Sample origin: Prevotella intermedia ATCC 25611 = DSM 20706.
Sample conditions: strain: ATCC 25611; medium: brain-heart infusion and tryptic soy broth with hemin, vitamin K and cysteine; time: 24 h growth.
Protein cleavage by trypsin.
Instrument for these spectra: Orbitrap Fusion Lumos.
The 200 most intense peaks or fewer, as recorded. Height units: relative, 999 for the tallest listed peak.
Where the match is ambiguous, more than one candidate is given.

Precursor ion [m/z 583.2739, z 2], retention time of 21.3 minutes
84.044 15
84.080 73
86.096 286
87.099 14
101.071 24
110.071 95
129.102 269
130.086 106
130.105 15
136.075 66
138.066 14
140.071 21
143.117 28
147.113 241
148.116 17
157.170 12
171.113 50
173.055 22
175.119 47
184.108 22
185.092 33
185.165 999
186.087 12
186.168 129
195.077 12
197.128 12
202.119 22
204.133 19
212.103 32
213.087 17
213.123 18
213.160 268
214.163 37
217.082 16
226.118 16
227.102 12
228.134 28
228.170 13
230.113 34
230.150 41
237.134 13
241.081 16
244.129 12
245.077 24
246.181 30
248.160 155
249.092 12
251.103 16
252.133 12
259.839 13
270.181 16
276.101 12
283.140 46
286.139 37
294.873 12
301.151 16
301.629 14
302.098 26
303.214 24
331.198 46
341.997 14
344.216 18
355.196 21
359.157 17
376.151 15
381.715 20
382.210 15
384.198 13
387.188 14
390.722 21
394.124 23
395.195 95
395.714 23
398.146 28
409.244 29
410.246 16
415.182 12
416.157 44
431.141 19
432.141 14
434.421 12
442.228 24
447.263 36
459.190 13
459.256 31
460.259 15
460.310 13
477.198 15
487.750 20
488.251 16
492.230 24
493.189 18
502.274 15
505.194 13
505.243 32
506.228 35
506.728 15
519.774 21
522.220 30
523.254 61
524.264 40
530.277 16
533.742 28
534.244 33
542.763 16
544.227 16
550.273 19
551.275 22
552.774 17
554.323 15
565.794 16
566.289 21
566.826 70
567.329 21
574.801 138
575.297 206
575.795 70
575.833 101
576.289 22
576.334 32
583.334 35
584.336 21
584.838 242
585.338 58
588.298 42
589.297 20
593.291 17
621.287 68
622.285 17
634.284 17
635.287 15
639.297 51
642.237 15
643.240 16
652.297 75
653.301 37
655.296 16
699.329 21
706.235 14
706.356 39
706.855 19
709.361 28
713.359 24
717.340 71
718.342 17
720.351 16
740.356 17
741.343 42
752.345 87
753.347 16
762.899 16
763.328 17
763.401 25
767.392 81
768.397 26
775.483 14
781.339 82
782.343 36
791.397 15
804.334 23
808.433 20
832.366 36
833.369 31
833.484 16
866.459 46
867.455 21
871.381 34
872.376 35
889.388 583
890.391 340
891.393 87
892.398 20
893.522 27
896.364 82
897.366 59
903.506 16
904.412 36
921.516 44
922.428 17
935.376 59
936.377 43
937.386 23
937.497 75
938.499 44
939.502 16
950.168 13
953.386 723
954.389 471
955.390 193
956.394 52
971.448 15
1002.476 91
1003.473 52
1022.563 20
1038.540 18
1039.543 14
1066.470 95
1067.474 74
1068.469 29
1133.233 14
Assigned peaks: y1 +K = 147.113, y2 +T = 248.160, y3 +M[+15.9949] = 395.195, y4 +Q = 523.254, y5 +E = 652.297, y6 +E = 781.339, y7 +D = 896.364, y8 +G = 953.386, y8++ = 477.198, y9 +L = 1066.470, y9++ = 533.742, b2 +VL = 213.160, b3 +G = 270.181, y1-H2O = 129.102, y1-NH3 = 130.086, y2-H2O = 230.150, y3-CH4SO = 331.198, y4-CH4SO = 459.256, y4-H2O = 505.243, y4-NH3 = 506.228, y5-CH4SO = 588.298, y5-H2O = 634.284, y6-CH4SO = 717.340, y6-H2O = 763.328, y7-CH4SO = 832.366, y8-CH4SO = 889.388, y8-H2O = 935.376, y9-CH4SO = 1002.476, a2 = 185.165, parent-CH4SO++ = 551.275, LG-CO internal = 143.117, LG internal = 171.113, GD internal = 173.055, DE-CO internal = 217.082, DE internal = 245.077, M[+15.9949]T internal = 249.092, QM[+15.9949] internal = 276.101, LGD internal = 286.139, GDE internal = 302.098, LGDE internal = 415.182, GDEE internal = 431.141, E-H2O immonium = 84.044, K-NH3 immonium = 84.080, L/I immonium = 86.096, Q immonium = 101.071, L/I immonium isotope = 87.099, y1-H2O isotope = 130.105, y1 isotope = 148.116, a2 isotope = 186.168, b2 isotope = 214.163, y4-CH4SO isotope = 460.259, y9++ isotope = 534.244, y5-CH4SO isotope = 589.297, y5 isotope = 653.301, y6-CH4SO isotope = 718.342, y6 isotope = 782.343, y7-CH4SO isotope = 833.369, y8-CH4SO isotope = 890.391, y8-CH4SO 2nd isotope = 891.393, y8-CH4SO 3rd isotope = 892.398, y7 isotope = 897.366, y8-H2O isotope = 936.377, y8-H2O 2nd isotope = 937.386, y8 isotope = 954.389, y8 2nd isotope = 955.390, y8 3rd isotope = 956.394, y9-CH4SO isotope = 1003.473, y9 isotope = 1067.474, y9 2nd isotope = 1068.469
Leading candidate: VLGDEEQM[+15.9949]TK
Estimated probability: 0.99
Could also be: nothing close
Elemental formula: C47H80N12O20S; Monoisotopic mass: 1164.5333 Da; Precursor error: -0.0 ppm; Backbone bonds with an ion: 9 of 9; Species: Prevotella intermedia; Order not fixed by the main ion series: none
Apparently also in the isolation window: QTAVKDDYVK (2+), giving b2 = 230.113, y2 = 246.181, b3 = 301.151, y3 = 409.244, y5 = 639.297, y6 = 767.392, y7 = 866.459, y8 = 937.497, y9 = 1038.540